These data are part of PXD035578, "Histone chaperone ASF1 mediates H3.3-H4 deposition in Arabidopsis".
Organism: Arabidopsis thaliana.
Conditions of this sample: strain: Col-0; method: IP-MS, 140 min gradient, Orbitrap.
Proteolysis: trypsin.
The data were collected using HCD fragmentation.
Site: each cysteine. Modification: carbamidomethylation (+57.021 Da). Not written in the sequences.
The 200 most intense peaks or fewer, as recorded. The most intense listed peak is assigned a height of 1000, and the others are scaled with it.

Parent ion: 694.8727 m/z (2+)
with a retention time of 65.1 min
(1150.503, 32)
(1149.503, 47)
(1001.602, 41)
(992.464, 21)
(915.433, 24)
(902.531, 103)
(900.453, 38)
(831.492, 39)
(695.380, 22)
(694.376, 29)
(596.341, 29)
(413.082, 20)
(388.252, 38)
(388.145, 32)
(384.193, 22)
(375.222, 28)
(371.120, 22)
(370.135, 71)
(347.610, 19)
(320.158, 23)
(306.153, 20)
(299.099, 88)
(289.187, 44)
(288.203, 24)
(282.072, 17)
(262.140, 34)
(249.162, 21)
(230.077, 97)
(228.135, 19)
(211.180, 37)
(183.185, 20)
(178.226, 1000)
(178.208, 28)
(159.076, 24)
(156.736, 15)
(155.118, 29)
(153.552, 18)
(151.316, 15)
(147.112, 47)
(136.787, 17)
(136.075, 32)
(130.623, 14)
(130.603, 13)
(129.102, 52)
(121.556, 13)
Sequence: NDSAVASAATLVAAK
ID confidence: high
Modified residues: none
Formula: C58H101N17O22
Error: +0.1 ppm
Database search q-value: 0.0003
Protein match: At5g43870 (FL1, Q9LKC2)
Residues: 225-239
Taxon: Arabidopsis thaliana
Precursor neutral mass: 1387.731 Da
Annotation:
129.102	y1-H2O
147.112	y1
230.077	b2
289.187	y3
299.099	b3-H2O
370.135	b4-H2O
371.120	b4-NH3
388.145	b4
388.252	y4
831.492	y9
902.531	y10
1001.602	y11